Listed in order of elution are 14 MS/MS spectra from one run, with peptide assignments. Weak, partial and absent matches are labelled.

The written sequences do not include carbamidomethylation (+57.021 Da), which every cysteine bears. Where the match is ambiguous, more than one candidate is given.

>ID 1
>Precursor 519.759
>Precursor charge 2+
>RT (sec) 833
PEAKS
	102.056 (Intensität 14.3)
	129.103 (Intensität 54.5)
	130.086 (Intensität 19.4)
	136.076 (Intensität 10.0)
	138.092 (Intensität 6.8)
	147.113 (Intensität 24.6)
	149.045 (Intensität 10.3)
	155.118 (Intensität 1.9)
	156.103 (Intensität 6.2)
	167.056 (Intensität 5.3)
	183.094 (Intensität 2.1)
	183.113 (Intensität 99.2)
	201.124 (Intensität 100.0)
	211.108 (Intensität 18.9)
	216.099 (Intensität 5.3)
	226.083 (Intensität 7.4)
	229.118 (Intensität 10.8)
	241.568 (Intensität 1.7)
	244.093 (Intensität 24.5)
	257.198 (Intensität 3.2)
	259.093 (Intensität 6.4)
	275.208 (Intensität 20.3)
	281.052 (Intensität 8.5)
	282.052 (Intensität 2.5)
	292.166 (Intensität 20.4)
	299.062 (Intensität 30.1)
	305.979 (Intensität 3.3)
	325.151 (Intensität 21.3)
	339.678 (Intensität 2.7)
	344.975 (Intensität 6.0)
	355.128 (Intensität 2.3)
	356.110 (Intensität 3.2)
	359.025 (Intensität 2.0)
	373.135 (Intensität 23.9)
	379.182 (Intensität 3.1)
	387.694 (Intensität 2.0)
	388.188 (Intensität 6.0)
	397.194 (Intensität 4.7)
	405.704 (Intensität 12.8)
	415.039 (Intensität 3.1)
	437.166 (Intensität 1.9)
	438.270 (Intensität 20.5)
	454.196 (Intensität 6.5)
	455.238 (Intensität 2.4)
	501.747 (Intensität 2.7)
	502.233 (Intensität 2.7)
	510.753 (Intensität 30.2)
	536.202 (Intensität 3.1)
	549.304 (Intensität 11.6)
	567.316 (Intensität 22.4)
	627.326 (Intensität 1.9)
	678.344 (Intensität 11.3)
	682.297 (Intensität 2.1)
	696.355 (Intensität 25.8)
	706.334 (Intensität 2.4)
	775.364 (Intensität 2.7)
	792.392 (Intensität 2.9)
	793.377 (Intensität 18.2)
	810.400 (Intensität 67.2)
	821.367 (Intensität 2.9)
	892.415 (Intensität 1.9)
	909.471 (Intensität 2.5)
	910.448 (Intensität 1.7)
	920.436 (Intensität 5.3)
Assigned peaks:
y1 +K 147.113
y2 +K 275.208
y3 +Y 438.270
y4 +E 567.316
y5 +E 696.355
y6 +N 810.400
y6++ 405.704
y7 +V 909.471
y7++ 455.238
b2 +EV 229.118
b7 892.415
y1-H2O 129.103
y1-NH3 130.086
y2-H2O 257.198
y4-H2O 549.304
y5-H2O 678.344
y5-H2O++ 339.678
y6-H2O 792.392
y6-NH3 793.377
y6-NH3++ 397.194
b2-H2O 211.108
b3-H2O 325.151
b4-H2O 454.196
a1 102.056
a2 201.124
p-H2O++ 510.753
internal NE-CO 216.099
internal NE-H2O 226.083
internal NE 244.093
internal EE 259.093
internal YK 292.166
internal NEE-H2O 355.128
internal NEE 373.135
internal NEEY 536.202
Y immonium 136.076
Interpretation: EVNEEYKK
Est. probability: 0.99
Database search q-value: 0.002

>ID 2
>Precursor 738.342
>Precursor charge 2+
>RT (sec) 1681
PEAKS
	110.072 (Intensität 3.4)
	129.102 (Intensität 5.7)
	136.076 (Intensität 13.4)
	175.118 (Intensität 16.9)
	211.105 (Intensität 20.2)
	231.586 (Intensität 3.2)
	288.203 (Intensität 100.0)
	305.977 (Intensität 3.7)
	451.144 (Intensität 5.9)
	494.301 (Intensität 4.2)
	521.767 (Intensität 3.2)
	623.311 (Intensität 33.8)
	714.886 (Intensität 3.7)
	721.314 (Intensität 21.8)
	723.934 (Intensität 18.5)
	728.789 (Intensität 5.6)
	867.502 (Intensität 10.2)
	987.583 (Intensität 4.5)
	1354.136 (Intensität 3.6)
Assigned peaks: none made
Interpretation: none found

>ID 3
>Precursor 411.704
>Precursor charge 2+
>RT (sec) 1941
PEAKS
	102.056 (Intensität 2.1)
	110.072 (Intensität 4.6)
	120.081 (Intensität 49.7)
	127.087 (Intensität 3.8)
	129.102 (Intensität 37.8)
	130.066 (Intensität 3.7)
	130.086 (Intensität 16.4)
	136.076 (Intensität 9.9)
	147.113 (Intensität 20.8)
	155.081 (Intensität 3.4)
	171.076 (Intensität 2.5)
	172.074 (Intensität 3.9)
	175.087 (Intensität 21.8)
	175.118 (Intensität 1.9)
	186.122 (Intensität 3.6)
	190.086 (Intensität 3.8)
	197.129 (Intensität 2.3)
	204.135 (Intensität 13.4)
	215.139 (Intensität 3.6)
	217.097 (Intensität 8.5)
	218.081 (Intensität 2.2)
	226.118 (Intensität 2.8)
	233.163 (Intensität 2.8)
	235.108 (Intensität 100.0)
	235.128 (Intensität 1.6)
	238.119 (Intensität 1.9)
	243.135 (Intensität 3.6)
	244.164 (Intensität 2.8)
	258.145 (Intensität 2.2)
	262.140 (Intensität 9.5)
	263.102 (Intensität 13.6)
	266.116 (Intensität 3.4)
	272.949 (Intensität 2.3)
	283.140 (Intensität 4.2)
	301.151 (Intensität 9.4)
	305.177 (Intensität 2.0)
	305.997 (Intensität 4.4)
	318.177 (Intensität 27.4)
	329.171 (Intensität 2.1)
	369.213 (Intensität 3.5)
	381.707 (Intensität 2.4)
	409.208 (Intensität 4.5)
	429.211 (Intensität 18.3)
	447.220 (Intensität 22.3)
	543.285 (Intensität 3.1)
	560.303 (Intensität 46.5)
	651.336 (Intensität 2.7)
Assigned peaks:
y1 +K 147.113
y2 +G 204.135
y3 +N 318.177
y4 +E 447.220
y5 +L 560.303
b2 +DF 263.102
y1-H2O 129.102
y1-NH3 130.086
y2-H2O 186.122
y3-NH3 301.151
y4-H2O 429.211
a2 235.108
internal LE-CO 215.139
internal LE 243.135
E immonium 102.056
F immonium 120.081
Interpretation: DFLENGK
Est. probability: 0.90
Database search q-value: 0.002

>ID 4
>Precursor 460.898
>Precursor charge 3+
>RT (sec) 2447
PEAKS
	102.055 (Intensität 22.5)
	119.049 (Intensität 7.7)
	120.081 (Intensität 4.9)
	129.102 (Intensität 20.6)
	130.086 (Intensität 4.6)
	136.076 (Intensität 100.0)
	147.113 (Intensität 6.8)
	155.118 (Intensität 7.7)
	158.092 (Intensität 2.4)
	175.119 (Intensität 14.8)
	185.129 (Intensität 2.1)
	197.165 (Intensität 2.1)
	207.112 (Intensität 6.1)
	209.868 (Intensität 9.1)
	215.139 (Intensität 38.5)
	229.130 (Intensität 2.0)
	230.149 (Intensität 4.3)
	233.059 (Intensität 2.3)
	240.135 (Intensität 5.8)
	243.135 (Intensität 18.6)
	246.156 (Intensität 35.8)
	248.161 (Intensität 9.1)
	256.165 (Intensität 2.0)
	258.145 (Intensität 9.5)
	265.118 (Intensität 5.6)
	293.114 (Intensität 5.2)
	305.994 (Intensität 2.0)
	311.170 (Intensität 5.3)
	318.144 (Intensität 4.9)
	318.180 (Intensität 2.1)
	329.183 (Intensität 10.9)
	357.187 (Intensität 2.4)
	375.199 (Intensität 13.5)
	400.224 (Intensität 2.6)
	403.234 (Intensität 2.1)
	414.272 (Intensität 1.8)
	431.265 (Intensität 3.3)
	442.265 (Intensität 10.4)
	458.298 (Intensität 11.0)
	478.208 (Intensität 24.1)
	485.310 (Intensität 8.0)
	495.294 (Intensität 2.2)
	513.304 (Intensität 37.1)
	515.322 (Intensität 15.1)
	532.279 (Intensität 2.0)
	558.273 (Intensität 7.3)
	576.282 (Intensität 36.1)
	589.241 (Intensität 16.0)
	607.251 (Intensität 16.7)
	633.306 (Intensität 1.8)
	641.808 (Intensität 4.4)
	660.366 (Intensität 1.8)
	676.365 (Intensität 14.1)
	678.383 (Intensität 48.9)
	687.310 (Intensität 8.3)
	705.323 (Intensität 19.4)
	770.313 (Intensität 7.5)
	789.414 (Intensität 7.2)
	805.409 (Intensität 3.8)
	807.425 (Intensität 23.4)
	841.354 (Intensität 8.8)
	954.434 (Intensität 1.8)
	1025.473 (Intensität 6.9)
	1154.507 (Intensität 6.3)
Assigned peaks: none made
Interpretation: unassigned

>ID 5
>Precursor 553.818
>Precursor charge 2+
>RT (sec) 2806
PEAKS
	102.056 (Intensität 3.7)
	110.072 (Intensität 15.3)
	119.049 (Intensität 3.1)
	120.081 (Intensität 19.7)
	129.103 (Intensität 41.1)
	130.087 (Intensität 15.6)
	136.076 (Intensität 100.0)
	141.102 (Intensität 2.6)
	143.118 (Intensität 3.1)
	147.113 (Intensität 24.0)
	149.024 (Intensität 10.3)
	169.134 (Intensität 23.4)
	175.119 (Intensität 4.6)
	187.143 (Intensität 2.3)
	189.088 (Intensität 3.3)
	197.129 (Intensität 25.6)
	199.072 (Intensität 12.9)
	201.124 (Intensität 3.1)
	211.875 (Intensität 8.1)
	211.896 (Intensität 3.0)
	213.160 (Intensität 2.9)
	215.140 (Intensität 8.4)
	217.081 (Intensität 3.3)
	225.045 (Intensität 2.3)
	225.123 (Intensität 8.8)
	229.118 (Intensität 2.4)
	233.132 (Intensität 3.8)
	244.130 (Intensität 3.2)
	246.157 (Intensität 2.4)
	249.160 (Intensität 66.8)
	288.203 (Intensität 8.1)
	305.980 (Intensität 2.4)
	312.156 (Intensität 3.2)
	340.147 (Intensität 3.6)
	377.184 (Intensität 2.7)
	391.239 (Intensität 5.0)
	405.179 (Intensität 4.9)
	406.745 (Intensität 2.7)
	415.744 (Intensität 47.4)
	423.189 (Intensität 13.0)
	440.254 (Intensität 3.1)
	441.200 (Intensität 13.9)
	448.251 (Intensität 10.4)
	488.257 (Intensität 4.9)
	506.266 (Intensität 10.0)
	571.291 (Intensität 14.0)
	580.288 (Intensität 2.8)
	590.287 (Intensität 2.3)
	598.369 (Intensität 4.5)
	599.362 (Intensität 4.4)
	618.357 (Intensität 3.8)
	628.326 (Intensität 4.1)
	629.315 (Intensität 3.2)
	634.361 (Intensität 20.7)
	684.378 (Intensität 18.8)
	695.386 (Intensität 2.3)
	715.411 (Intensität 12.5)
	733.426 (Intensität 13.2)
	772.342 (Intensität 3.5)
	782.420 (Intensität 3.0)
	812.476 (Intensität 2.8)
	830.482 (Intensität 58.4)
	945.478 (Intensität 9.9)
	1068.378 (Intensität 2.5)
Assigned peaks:
y1 +K 147.113
y3 +MI 391.239
y4 +D 506.266
y5 +K 634.361
y6 +V 733.426
y7 +P 830.482
y7++ 415.744
y1-H2O 129.103
y1-NH3 130.087
y4-H2O 488.257
y6-H2O 715.411
y7-H2O 812.476
y7-H2O++ 406.745
a2 249.160
internal PV-CO 169.134
internal PV 197.129
internal KD 244.130
internal PVKD 440.254
internal PVKDM 571.291
internal PVKDMI 684.378
Y immonium 136.076
Interpretation: YIPVKDMIK
Est. probability: 0.95
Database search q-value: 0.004

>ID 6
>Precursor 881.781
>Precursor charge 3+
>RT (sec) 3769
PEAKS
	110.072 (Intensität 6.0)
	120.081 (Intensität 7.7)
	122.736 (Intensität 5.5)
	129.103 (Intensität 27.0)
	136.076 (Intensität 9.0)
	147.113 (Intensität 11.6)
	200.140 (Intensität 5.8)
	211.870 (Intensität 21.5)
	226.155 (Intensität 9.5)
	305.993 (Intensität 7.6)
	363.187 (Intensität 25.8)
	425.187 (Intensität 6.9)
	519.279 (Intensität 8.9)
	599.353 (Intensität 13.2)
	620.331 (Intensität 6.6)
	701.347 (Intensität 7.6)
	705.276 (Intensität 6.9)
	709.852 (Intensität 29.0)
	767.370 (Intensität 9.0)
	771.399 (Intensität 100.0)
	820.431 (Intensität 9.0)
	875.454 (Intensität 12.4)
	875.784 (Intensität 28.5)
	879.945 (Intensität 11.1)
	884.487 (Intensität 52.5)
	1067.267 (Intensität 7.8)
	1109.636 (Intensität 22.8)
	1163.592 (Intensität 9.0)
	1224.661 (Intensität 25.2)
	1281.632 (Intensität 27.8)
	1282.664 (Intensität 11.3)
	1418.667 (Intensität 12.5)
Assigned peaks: none made
Interpretation: no confident match

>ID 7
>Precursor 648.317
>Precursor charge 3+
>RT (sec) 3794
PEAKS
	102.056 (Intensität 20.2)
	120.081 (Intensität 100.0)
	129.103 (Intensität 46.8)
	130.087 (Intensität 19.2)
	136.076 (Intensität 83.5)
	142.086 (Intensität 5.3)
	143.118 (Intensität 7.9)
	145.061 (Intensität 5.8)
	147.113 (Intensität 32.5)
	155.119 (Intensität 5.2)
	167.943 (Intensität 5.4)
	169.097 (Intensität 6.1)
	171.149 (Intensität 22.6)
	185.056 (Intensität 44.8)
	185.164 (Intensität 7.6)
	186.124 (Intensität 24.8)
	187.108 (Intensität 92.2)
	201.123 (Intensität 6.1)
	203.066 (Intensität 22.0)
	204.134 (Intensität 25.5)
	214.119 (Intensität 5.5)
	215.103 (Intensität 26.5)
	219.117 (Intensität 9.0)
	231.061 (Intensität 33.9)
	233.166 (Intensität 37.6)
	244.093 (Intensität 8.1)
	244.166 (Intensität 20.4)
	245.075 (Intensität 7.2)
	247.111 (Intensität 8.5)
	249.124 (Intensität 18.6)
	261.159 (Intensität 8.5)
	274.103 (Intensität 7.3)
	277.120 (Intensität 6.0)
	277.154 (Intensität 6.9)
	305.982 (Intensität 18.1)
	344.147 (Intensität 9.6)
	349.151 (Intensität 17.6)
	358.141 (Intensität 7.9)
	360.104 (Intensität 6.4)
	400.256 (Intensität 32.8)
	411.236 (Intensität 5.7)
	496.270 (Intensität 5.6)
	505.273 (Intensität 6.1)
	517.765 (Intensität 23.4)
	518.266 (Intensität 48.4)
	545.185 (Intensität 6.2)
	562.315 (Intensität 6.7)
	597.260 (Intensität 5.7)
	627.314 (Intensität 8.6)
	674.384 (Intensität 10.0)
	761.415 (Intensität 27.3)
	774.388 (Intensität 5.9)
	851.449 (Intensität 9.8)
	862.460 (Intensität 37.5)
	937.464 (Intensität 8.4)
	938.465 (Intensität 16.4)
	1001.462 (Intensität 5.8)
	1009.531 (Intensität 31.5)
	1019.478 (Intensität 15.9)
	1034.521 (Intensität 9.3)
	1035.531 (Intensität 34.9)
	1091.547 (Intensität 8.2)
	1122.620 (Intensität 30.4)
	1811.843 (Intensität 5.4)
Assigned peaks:
y1 +K 147.113
y2 +P 244.166
y7 674.384
y8 +S 761.415
y9 +T 862.460
y10 +F 1009.531
y10++ 505.273
y11 +L 1122.620
b2 +DD 231.061
b3 +E 360.104
b5 +NA 545.185
y1-H2O 129.103
y1-NH3 130.087
a2 203.066
internal NAY 349.151
E immonium 102.056
F immonium 120.081
Y immonium 136.076
Interpretation: DDENAYILFTSGSTGKPK
Est. probability: 0.99
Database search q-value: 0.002

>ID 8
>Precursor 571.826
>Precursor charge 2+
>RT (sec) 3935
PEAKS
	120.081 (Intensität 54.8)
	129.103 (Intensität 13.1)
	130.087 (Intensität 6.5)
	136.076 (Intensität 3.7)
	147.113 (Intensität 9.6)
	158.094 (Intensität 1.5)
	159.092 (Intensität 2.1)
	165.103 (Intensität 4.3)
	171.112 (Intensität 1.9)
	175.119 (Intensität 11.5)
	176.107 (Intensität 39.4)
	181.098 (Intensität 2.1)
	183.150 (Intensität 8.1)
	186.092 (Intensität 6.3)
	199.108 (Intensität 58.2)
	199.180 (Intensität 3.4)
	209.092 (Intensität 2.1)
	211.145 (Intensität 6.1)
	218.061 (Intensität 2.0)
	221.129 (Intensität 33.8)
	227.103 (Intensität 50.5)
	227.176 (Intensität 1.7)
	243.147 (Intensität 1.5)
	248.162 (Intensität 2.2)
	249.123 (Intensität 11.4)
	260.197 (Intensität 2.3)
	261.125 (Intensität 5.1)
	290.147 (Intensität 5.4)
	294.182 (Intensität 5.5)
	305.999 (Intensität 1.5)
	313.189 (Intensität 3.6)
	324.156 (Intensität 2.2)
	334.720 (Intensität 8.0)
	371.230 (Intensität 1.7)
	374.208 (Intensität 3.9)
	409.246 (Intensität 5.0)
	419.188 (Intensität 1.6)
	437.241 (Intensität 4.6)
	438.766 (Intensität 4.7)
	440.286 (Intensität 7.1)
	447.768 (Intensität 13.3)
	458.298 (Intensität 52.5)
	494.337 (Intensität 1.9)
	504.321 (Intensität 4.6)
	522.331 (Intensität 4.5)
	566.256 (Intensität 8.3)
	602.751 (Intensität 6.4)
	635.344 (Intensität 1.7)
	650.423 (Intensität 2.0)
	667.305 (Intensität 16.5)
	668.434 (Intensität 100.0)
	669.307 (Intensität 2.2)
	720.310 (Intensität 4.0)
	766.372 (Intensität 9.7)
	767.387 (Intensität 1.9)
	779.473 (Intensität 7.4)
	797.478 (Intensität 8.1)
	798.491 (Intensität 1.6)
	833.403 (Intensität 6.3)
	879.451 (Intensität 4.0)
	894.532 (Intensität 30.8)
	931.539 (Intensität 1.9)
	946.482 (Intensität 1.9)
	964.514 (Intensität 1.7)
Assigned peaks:
y1 +K 147.113
y2 +L 260.197
y4 +PT 458.298
y6 +PL 668.434
y6++ 334.720
y7 +E 797.478
y8 +P 894.532
y8++ 447.768
b2 +FT 249.123
y1-H2O 129.103
y1-NH3 130.087
y4-H2O 440.286
y6-H2O 650.423
y7-H2O 779.473
y8-H2O++ 438.766
a2 221.129
internal TP-CO 171.112
internal TP-H2O 181.098
internal PL-CO 183.150
internal TP 199.108
internal PE-H2O 209.092
internal PL 211.145
internal PE 227.103
internal PEP 324.156
internal PLPT 409.246
internal PEPL 437.241
internal PLPTL 522.331
internal PEPLPT 635.344
F immonium 120.081
Interpretation: FTPEPLPTLK
Est. probability: 0.95
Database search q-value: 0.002
Probable second peptide in the scan: GCNKPYILVTFEDR (3+, m/z 571.29): y1 175.119, b2 218.061, y2 290.147, y3 419.188, y4 566.256, y5 667.305, b6 720.310, y6 766.372, b7 833.403, b8 946.482

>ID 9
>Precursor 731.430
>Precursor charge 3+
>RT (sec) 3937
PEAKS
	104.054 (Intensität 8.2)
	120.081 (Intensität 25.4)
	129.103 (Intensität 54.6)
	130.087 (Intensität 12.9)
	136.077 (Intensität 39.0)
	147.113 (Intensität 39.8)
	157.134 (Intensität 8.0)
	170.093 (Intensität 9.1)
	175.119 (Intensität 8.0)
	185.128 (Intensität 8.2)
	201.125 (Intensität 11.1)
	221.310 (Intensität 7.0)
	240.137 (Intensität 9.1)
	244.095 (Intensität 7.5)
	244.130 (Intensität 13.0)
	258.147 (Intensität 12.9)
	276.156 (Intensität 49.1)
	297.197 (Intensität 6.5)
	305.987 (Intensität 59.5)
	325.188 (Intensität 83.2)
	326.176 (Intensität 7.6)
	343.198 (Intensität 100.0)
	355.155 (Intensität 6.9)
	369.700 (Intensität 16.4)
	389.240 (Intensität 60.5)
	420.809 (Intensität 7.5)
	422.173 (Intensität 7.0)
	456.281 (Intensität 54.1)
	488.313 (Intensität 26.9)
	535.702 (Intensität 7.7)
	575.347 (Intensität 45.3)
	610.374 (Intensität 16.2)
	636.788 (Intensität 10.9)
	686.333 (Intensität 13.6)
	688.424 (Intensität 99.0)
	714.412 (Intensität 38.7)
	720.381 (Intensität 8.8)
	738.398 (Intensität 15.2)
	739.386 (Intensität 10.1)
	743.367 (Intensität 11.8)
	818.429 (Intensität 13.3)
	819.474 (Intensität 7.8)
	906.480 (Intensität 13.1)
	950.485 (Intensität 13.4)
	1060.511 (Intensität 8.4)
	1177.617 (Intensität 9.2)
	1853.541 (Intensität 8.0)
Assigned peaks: none made
Interpretation: unassigned

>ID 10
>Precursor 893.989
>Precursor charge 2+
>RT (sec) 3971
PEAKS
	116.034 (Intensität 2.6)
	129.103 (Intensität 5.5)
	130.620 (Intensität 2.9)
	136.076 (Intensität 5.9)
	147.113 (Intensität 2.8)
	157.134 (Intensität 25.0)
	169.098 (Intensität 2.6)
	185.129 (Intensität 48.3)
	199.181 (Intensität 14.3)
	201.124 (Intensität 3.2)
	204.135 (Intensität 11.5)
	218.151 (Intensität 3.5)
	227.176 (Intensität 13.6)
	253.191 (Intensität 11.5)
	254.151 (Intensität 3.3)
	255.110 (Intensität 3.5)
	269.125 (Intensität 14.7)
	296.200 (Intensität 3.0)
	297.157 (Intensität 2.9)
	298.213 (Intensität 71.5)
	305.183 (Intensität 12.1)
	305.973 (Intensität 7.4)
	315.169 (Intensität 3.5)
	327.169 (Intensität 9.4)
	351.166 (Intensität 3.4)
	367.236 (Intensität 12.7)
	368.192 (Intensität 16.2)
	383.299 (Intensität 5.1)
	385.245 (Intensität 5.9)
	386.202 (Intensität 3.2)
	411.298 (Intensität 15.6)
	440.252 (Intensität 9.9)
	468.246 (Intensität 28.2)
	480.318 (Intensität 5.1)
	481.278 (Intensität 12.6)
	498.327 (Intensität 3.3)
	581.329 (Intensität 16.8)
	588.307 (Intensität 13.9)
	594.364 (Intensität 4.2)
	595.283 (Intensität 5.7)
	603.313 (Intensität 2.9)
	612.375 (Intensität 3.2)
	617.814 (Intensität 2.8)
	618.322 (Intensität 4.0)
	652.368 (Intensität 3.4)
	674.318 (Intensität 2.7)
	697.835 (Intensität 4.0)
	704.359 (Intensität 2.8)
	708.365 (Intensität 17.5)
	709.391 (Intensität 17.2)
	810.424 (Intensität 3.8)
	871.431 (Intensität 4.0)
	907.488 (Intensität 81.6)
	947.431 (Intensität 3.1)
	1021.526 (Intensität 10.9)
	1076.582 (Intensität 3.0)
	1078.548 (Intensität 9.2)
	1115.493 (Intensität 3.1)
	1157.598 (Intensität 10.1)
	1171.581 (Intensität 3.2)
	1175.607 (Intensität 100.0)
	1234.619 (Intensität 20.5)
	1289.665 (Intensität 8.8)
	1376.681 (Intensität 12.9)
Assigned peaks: none made
Interpretation: no confident match

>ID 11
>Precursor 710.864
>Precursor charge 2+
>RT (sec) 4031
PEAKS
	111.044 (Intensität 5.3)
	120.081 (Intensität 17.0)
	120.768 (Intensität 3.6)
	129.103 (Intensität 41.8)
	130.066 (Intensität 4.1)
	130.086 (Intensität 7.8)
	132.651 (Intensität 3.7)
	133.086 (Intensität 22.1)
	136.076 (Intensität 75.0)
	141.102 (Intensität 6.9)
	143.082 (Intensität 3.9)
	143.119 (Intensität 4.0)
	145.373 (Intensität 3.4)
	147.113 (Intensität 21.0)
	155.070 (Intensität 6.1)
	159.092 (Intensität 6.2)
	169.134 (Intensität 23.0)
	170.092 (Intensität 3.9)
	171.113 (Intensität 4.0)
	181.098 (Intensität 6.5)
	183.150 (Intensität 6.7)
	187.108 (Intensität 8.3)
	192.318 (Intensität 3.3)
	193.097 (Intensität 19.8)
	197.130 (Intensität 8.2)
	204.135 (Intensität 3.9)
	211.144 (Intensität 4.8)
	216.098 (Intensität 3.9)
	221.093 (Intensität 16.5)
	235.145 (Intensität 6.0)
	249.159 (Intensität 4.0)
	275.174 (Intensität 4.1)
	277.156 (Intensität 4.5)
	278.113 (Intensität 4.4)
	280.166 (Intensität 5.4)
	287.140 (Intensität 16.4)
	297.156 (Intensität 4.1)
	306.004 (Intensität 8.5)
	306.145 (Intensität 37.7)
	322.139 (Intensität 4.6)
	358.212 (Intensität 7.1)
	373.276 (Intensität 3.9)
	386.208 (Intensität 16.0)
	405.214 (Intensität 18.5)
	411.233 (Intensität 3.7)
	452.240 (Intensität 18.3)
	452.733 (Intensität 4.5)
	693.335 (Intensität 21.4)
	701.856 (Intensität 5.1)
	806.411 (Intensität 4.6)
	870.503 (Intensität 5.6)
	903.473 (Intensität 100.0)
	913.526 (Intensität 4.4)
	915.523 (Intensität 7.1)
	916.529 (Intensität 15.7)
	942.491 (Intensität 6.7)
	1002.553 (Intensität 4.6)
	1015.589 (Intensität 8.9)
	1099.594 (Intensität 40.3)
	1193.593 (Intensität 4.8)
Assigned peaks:
y6 693.335
y8 +PI 903.473
y8++ 452.240
y10 +PV 1099.594
b2 +GY 221.093
b3 +T 322.139
a2 193.097
p-H2O++ 701.856
internal PV-CO 169.134
internal PI-CO 183.150
internal SV 187.108
internal PV 197.130
internal PI 211.144
Y immonium 136.076
Interpretation: GYTPVPISVNMSR
Est. probability: 0.75

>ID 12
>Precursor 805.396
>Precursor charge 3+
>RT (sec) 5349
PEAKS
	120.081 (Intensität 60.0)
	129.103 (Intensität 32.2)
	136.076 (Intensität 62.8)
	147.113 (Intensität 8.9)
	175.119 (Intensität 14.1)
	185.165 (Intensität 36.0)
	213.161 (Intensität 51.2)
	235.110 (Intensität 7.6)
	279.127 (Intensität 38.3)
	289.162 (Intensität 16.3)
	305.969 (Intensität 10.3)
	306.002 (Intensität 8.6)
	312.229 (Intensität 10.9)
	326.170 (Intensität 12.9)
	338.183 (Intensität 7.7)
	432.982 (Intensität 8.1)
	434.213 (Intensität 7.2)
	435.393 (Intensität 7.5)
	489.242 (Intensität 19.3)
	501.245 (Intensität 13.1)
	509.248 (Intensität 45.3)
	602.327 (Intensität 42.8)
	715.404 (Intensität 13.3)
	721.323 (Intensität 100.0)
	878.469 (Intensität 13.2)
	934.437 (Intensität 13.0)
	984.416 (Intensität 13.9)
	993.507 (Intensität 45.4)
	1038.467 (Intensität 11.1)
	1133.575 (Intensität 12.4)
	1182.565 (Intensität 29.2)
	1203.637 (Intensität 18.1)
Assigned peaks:
y1 +R 175.119
y4 +GQE 489.242
y5 +L 602.327
y6 +I 715.404
y7 +Y 878.469
y8 +D 993.507
y10 +PL 1203.637
b8 984.416
internal PLD 326.170
Y immonium 136.076
Interpretation: M(ox)KYNNTSEINPLDYILGQER
Est. probability: 0.90
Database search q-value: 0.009
Probable second peptide in the scan: LVVLTDASGNYVFTNVPDGNYR (3+, m/z 805.41): b2 213.161, b3 312.229, y2 338.183, y4 509.248, y6 721.323, y8 934.437

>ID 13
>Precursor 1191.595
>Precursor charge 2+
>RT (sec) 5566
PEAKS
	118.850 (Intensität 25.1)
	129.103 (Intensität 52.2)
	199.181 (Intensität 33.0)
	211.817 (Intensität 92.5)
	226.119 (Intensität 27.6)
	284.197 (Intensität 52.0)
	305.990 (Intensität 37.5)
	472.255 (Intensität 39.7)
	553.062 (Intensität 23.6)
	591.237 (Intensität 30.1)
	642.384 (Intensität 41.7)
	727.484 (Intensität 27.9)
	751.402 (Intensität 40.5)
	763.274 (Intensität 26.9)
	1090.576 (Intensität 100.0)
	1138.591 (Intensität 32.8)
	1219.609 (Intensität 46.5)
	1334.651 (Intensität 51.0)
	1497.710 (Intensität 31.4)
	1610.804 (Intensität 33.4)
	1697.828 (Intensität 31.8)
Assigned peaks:
y6 751.402
y9 +PEI 1090.576
y10 +E 1219.609
y11 +D 1334.651
y12 +Y 1497.710
y13 +L 1610.804
y14 +S 1697.828
b3 +ILG 284.197
y1-H2O 129.103
a2 199.181
Interpretation: ILGLCQSLYDEPEIALQEYK
Est. probability: 0.90
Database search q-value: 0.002

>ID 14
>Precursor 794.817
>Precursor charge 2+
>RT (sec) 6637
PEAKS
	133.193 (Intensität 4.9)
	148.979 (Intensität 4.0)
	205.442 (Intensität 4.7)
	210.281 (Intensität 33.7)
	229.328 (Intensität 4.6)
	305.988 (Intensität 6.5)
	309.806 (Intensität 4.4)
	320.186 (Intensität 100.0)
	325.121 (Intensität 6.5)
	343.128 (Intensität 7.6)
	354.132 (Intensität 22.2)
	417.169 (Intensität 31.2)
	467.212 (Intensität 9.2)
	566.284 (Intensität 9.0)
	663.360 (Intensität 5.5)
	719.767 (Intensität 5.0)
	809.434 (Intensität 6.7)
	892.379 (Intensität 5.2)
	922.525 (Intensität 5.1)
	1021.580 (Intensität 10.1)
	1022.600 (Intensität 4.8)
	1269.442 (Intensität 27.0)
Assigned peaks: none made
Interpretation: unidentified

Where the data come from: The biological source of the sample is Clostridioides difficile 630. Sample conditions: strain: 630; material: spores; extract: total spore proteins, urea 8 M. The digesting enzyme was trypsin. Instrument: Q Exactive HF, HCD.